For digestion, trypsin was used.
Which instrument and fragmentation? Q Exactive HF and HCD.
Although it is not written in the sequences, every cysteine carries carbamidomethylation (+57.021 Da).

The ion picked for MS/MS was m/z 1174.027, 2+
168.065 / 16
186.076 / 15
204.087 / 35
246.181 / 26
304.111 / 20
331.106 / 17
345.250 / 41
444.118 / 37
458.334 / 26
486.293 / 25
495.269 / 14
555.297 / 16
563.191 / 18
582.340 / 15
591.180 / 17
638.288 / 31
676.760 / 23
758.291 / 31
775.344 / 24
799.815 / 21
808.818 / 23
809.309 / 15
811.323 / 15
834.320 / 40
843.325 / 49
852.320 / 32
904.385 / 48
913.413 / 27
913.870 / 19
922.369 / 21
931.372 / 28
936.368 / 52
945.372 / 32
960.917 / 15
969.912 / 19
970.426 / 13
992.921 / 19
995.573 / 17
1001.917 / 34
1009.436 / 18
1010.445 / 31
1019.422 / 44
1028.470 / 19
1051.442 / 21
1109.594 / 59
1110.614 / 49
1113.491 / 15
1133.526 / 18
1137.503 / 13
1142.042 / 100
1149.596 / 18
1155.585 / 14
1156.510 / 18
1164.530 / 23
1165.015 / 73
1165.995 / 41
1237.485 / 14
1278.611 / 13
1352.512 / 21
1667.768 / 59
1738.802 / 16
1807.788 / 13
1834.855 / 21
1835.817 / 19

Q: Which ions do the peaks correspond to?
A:
- 246.181: y2 +VK
- 345.250: y3 +V
- 458.334: y4 +I
- 638.288: b7
- 775.344: b8 +H
- 904.385: b9 +E
- 1019.422: b10 +D
- 1237.485: b12 +M(+15.99)A
- 1352.512: b13 +D
- 676.760: b13++
- 758.291: b14++ +Y
- 808.818: b15++ +T
- 852.320: b16++ +S
- 945.372: b17++ +W
- 1001.917: b18++ +I
- 1051.442: b19++ +V
- 1807.788: y15-NH3
- 799.815: b15-H2O++
- 843.325: b16-H2O++
- 936.368: b17-H2O++
- 992.921: b18-H2O++
- 1142.042: precursor-CH4SO++
- 1165.015: precursor-H2O++

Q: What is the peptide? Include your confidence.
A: GVAASHDHEDM(+15.99)ADYTSWIVVK - 0.90

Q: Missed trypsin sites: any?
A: None were missed.